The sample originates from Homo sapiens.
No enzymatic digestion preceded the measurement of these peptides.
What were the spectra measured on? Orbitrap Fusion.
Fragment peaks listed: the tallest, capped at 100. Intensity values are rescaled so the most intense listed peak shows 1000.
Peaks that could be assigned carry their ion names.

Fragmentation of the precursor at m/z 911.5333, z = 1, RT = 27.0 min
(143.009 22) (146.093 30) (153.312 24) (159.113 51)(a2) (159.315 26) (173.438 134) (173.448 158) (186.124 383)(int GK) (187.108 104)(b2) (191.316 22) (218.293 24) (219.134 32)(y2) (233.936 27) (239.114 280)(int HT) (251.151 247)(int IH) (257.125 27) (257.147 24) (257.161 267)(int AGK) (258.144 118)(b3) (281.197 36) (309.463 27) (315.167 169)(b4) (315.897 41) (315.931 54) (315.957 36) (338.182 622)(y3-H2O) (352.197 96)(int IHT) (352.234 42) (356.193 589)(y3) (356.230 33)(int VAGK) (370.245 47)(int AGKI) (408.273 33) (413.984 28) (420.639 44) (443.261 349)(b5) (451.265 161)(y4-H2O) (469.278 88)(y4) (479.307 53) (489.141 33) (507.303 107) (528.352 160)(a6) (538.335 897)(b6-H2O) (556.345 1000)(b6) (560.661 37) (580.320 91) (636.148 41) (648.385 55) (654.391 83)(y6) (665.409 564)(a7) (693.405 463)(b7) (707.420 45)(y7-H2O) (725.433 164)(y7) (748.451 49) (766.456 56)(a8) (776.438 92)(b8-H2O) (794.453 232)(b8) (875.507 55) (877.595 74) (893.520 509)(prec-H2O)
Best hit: SVAGKIHTV
Confidence: confident, 99%
PTMs: none
Precursor error: +2.6 ppm
Backbone bonds with an ion: 7 of 8
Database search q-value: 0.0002
Measured neutral mass: 910.526 Da
Order not fixed by the main ion series: S1-V2